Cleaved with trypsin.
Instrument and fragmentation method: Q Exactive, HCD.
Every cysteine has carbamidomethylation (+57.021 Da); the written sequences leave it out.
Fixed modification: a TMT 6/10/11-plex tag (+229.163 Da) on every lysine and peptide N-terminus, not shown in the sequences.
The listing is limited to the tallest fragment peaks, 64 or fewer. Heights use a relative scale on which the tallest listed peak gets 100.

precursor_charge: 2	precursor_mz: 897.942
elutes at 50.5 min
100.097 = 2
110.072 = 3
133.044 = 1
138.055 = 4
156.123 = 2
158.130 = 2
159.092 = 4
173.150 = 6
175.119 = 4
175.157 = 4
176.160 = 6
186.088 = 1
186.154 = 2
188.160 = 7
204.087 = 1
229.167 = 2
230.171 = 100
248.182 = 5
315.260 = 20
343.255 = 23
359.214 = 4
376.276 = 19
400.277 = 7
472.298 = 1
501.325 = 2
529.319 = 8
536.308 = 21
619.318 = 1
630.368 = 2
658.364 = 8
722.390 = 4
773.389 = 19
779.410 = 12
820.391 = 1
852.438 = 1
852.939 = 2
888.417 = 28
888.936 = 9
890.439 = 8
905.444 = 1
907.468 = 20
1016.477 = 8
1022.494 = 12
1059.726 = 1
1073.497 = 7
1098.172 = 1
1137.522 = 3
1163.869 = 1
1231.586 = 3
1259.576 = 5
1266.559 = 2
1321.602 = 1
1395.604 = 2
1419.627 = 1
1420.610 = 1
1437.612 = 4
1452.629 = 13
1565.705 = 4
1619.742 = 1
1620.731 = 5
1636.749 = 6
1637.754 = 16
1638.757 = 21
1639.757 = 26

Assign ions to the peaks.
y1 at 376.276, y2 at 536.308, y3 at 722.390, y4 at 779.410, y5 at 907.468, y6 at 1022.494, y7 at 1137.522, y8 at 1266.559, y9 at 1395.604, y10 at 1452.629, b1 at 343.255, b2 at 400.277, b3 at 529.319, b4 at 658.364, b5 at 773.389, b6 at 888.417, b7 at 1016.477, b8 at 1073.497, b9 at 1259.576, y5-NH3 at 890.439, a1 at 315.260, a3 at 501.325, a4 at 630.368, a9 at 1231.586, prec-H2O(2+) at 888.936, int QG at 186.088, C(cam) immonium at 133.044, W immonium at 159.092, intact tag at 230.171

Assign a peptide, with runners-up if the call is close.
IGEEDDQGWCK (secure)